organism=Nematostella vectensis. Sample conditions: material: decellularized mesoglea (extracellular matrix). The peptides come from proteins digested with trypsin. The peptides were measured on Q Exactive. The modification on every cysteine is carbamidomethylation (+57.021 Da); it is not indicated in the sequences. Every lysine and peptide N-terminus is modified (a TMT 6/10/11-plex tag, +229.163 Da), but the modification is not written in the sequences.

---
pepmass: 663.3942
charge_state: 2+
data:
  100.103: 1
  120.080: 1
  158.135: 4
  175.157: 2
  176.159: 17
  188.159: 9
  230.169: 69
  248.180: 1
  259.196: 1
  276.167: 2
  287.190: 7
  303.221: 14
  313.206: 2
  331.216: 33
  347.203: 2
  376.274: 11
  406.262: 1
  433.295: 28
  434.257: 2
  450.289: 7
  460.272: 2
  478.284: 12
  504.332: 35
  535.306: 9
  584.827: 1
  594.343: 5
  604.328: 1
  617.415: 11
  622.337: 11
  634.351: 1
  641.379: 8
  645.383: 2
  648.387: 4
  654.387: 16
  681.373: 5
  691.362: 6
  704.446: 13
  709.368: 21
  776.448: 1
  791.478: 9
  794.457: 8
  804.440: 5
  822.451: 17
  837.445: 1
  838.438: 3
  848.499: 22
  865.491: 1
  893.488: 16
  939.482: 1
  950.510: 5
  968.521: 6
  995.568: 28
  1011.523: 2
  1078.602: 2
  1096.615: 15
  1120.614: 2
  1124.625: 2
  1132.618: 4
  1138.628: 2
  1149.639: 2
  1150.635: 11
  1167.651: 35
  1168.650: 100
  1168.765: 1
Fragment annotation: 120.08 (imm F), 230.17 (whole tag), 303.22 (a1), 331.22 (b1), 376.27 (y1), 433.30 (y2), 450.29 (a2), 460.27 (b2-H2O), 478.28 (b2), 504.33 (y3), 535.31 (b3), 594.34 (a4), 604.33 (b4-H2O), 617.42 (y4), 622.34 (b4), 654.39 (p-H2O++), 681.37 (a5), 691.36 (b5-H2O), 704.45 (y5), 709.37 (b5), 791.48 (y6), 794.46 (a6), 804.44 (b6-H2O), 822.45 (b6), 848.50 (y7), 865.49 (a7), 893.49 (b7), 950.51 (b8), 995.57 (y8)
Candidates, best first:
1. TFGSSIAGK	0.99
Chemical formula: C54[13C]8H102N12[15N]2O17
Monoisotopic mass: 1324.7756 Da
Precursor error: -1.4 ppm
Intensity explained: 62%
Source protein: Integrin alpha-2 domain-containing protein (NEMVEDRAFT_v1g238305, A7RHH6)
Protein positions: 449-457
Residues whose order the peaks leave open: none